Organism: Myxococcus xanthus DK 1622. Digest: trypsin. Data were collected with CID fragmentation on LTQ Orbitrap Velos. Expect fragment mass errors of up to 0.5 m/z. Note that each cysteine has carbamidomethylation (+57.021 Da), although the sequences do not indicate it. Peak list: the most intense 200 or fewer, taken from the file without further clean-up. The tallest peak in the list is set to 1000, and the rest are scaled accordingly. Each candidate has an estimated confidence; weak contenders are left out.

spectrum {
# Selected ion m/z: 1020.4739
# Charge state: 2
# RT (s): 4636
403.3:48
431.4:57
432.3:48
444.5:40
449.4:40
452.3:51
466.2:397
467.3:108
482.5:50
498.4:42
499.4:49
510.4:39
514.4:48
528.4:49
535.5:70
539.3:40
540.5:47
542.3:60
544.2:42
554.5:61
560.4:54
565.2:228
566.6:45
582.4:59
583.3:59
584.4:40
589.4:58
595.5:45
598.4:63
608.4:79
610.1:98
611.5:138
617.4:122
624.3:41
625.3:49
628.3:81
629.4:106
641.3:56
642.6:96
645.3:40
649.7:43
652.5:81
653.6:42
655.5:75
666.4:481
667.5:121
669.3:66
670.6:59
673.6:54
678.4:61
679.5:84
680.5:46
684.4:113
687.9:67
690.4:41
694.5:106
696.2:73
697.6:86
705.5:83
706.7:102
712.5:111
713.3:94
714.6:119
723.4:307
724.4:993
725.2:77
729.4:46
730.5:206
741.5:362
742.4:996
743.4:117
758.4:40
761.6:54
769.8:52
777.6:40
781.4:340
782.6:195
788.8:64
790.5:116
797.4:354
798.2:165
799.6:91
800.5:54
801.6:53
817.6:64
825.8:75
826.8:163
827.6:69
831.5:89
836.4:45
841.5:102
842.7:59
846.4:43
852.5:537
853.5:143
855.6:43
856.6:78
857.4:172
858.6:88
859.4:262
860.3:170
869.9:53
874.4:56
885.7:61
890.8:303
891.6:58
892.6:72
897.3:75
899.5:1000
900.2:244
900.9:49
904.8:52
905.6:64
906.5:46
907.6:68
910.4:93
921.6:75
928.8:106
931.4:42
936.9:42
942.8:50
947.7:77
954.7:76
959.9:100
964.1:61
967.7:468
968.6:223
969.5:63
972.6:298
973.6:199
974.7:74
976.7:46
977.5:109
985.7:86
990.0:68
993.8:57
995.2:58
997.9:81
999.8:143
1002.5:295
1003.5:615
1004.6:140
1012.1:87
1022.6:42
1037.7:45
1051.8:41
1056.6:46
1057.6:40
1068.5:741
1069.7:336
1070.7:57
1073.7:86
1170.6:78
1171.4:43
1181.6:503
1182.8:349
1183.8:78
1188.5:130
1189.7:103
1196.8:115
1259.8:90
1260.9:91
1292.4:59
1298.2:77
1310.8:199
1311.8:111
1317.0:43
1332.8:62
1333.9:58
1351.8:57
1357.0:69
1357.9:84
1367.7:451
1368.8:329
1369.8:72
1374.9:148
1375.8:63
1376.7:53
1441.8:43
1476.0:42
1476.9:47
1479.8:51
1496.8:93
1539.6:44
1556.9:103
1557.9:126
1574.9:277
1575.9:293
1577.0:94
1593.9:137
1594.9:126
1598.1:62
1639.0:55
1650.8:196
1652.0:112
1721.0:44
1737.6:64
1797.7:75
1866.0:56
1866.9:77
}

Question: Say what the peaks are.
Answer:
466.2  y3 +YQR
565.2  y4 +V
666.4  y5 +T
781.4  y6 +D
852.5  y7 +A
1068.5  y9 +TD
1181.6  y10 +L
1367.7  y12 +GE
684.4  y12²⁺
1496.8  y13 +E
1593.9  y14 +P
797.4  y14²⁺
1650.8  y15 +G
899.5  y16²⁺ +F
859.4  b8
972.6  b9 +L
1073.7  b10 +T
1188.5  b11 +D
1170.6  b11-H2O
645.3  a6
467.3  y3 13C
667.5  y5 13C
853.5  y7 13C
860.3  b8 13C
973.6  b9 13C
1069.7  y9 13C
1171.4  b11-H2O 13C
1182.8  y10 13C
1189.7  b11 13C
1368.8  y12 13C
1594.9  y14 13C

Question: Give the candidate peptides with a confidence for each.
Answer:
* IEFGPEGELTDADTVYQR, near certain

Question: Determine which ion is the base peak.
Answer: At m/z 899.5 the ion is y16²⁺, which denotes the last 16 residues (FGPEGELTDADTVYQR), charge 2+.

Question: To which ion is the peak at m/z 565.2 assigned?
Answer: m/z 565.2, ion y4, the last 4 residues (VYQR), charge 1+.